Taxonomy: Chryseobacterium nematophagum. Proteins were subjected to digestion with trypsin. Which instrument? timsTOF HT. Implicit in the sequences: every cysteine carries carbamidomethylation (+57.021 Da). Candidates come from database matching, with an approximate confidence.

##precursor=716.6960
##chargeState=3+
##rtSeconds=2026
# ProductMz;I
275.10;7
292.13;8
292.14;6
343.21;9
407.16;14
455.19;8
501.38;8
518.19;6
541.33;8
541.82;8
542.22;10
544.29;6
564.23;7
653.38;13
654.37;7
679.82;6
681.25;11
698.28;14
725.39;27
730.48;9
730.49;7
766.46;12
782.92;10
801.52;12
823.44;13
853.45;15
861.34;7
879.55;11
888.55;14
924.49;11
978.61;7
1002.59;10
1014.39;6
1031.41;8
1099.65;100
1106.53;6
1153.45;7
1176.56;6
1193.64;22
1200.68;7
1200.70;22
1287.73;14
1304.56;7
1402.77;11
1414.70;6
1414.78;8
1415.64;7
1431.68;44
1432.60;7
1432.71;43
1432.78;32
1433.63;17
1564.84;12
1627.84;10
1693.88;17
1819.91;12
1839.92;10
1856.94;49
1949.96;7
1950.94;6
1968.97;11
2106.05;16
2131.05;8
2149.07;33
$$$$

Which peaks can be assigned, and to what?
501.38 (y4), 730.48 (y6), 801.52 (y7), 888.55 (y8), 1002.59 (y9), 1099.65 (y10), 1200.70 (y11), 1287.73 (y12), 1564.84 (y14), 782.92 (y14^2), 1693.88 (y15), 1856.94 (y16), 292.13 (b2), 455.19 (b3), 698.28 (b5), 861.34 (b6), 541.33 (y10-18^2), 541.82 (y10-17^2), 1432.78 (y13-18), 1839.92 (y16-17), 275.10 (b2-17), 681.25 (b5-17), 1031.41 (b8-18), 407.16 (internal YEN)

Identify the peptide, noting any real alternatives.
  YQYENYSTPNSATQLLKK	0.99

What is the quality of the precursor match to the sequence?
Error +5.9 ppm vs. calculated m/z 716.6918.

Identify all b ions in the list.
b2, b3, b5 and b6.